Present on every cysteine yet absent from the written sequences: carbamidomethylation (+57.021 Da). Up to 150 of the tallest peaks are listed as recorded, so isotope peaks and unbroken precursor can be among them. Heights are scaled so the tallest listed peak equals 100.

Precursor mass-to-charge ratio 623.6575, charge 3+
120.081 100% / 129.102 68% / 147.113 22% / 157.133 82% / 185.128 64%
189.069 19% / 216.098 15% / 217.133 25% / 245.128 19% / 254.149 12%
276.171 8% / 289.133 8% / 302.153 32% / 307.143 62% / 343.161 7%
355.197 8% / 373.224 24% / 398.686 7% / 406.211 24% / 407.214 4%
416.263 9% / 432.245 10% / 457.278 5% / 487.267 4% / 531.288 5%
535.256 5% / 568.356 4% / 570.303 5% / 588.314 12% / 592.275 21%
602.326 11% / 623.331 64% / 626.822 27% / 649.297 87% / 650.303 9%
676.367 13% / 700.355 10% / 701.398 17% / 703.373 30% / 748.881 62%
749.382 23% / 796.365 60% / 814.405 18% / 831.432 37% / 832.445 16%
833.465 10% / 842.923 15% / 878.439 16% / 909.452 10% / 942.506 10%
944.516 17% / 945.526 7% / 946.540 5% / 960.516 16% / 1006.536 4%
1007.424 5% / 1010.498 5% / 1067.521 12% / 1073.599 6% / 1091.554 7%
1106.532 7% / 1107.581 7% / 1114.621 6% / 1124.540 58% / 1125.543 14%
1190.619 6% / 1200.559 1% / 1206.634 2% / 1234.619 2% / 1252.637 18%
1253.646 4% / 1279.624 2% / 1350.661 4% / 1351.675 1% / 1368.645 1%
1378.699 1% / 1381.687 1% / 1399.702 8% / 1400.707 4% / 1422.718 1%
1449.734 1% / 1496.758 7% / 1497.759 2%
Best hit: LASTPFKGGTLFGGEVCK
ID confidence: 99%
Modified residues: only the fixed ones | Molecular formula: C84H133N21O25S | Calculated monoisotopic mass: 1867.9502 Da | Mass error: +0.2 ppm | Intensity explained: 75% | Protein match: Lamina-associated polypeptide 2, isoform alpha (TMPO, P42166) | Residues: 668-685 | Measured neutral mass: 1867.951 Da | Order taken from the database: S3-T4
Ions assigned:
* 120.08 = imm. F
* 129.10 = y1-H2O
* 147.11 = y1
* 157.13 = a2
* 185.13 = b2
* 216.10 = GGT internal
* 217.13 = PF-CO internal
* 245.13 = PF internal
* 254.15 = b3-H2O
* 276.17 = FK internal
* 289.13 = y2-H2O
* 307.14 = y2
* 343.16 = GGEV internal
* 355.20 = b4-H2O
* 373.22 = PFK internal
* 398.69 = y7^2
* 406.21 = y3
* 407.21 = y3 isotope
* 487.27 = PFKGG internal
* 535.26 = y4
* 588.31 = PFKGGT internal
* 592.28 = y5
* 602.33 = b12-NH3^2
* 626.82 = y12^2
* 649.30 = y6
* 650.30 = y6 isotope
* 700.36 = y13^2
* 748.88 = y14^2
* 749.38 = y14^2 isotope
* 796.37 = y7
* 842.92 = y16^2
* 878.44 = y17^2
* 909.45 = y8
* 942.51 = b10-H2O
* 960.52 = b10
* 1010.50 = y9
* 1067.52 = y10
* 1073.60 = b11
* 1106.53 = y11-H2O
* 1124.54 = y11
* 1125.54 = y11 isotope
* 1234.62 = y12-H2O
* 1252.64 = y12
* 1253.65 = y12 isotope
* 1381.69 = y13-H2O
* 1399.70 = y13
* 1400.71 = y13 isotope
* 1496.76 = y14
* 1497.76 = y14 isotope

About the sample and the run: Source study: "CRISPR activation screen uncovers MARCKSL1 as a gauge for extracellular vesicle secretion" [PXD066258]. The specimen is from Homo sapiens. Enzyme: trypsin. Fragmentation: HCD.